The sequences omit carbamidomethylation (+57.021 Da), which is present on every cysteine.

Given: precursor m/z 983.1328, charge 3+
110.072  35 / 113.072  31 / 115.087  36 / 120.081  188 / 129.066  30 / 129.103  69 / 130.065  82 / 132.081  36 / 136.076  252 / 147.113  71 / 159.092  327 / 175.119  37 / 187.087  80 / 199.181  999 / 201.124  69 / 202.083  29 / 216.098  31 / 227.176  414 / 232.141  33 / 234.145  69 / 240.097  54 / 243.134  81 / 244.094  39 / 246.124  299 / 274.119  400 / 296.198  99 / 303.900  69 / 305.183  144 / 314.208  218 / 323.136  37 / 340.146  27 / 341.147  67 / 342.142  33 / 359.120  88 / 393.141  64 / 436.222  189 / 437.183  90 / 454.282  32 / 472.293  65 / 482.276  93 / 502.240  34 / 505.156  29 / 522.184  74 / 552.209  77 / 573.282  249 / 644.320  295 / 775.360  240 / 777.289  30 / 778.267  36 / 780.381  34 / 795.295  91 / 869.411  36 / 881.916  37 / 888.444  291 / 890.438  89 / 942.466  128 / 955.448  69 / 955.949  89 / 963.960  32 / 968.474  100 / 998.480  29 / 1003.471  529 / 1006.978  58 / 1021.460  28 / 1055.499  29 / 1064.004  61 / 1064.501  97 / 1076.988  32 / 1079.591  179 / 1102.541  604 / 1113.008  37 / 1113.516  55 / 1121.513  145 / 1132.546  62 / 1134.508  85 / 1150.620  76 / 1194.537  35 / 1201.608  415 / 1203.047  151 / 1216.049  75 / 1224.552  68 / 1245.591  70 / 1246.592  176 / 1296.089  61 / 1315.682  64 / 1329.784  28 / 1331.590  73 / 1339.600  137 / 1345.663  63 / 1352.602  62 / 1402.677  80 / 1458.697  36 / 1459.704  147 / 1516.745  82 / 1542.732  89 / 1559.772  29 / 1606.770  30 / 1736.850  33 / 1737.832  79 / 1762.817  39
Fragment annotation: y1 +K = 147.11, y2 +S = 234.15, y3 +A = 305.18, y4 +M = 436.22, y5 +H = 573.28, y6 +A = 644.32, y7 +M = 775.36, y8 +L = 888.44, y9 +D = 1003.47, y9(2+) = 502.24, y10 +V = 1102.54, y11 +V = 1201.61, y14 +SN[Deamidated]R = 1559.77, y14(2+) = 780.38, y16(2+) +GY = 890.44, y17(2+) +F = 963.96, y21(2+) = 1224.55, b2 +LI = 227.18, b3 +S = 314.21, b8 = 1021.46, y1-H2O = 129.10, y14-NH3 = 1542.73, y16-NH3 = 1762.82, y16-NH3(2+) = 881.92, y17-NH3(2+) = 955.45, y19-NH3(2+) = 1076.99, y20-NH3(2+) = 1134.51, y21-NH3(2+) = 1216.05, y23-NH3(2+) = 1352.60, b3-H2O = 296.20, b4-H2O = 482.28, a2 = 199.18, internal-IS = 201.12, internal-NE-CO = 216.10, internal-NE = 244.09, internal-SW-CO = 246.12, internal-SW = 274.12, internal-MAH = 340.15, internal-DNE = 359.12, internal-YDN = 393.14, internal-SWY = 437.18, internal-YDNE = 522.18, internal-SWYD = 552.21, imm. H = 110.07, imm. F = 120.08, imm. Y = 136.08, imm. W = 159.09, y17-NH3(2+) 13C = 955.95
Proposed sequence: LISWYDNEFGYSN[Deamidated]RVVDLMAHMASK (65%); or LISWYDNEFGYSNR[Deamidated]VVDLMAHMASK (35%)
Observed mass: 2946.377 Da

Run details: Sample from Homo sapiens. Experimental condition: material: stimulated saliva; extract: LysC and trypsin digest; method: nano-LC C18 reversed phase, Q Exactive HF, top12 DDA HCD. The peptides result from digestion with trypsin. Method used for fragmentation: HCD.